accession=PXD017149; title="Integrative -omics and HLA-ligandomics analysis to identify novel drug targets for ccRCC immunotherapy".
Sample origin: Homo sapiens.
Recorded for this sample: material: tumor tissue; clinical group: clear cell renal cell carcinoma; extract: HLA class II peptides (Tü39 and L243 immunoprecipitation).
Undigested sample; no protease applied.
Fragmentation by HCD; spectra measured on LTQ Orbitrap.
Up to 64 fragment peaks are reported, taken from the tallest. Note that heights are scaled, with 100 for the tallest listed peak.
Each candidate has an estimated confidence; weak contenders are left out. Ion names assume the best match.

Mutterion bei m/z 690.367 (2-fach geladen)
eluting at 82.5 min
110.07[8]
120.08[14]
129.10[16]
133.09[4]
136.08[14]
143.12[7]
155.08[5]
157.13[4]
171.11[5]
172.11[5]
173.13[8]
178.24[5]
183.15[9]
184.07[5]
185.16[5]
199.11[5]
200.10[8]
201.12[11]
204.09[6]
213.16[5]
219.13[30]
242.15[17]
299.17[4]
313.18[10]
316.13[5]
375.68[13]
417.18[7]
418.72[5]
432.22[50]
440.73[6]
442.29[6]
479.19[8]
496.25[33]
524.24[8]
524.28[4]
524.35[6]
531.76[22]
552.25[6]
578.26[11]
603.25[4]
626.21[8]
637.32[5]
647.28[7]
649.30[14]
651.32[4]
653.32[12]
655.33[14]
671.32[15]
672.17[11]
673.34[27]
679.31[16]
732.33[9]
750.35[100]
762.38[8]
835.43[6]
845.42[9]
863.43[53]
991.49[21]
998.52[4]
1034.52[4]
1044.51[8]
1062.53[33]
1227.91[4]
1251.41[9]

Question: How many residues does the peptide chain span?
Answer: Peptide length = 13 residues.

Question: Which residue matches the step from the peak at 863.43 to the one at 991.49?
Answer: The spacing comes out at 128.06. That corresponds to glutamine (Q), residue mass 128.06.

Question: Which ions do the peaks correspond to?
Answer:
219.13 → y2
199.11 → b2
417.18 → b4
679.31 → b6
750.35 → b7
863.43 → b8
991.49 → b9
1062.53 → b10
201.12 → y2-H2O
732.33 → b7-H2O
845.42 → b8-H2O
998.52 → b10-CH4SO
1044.51 → b10-H2O
171.11 → a2
242.15 → a3
651.32 → a6
835.43 → a8
1034.52 → a10
172.11 → int QA-CO
185.16 → int VL-CO
200.10 → int QA
213.16 → int VL
299.17 → int QAV
313.18 → int AIQ
316.13 → int PAM[Oxidation]
479.19 → int PAM[Oxidation]Y
578.26 → int PAM[Oxidation]YV
649.30 → int PAM[Oxidation]YVA
136.08 → imm. Y

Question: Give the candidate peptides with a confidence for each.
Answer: TPAM[Oxidation]YVAIQAVLS [99%]

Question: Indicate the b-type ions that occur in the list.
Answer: b2, b4, b6, b7, b8, b9 and b10.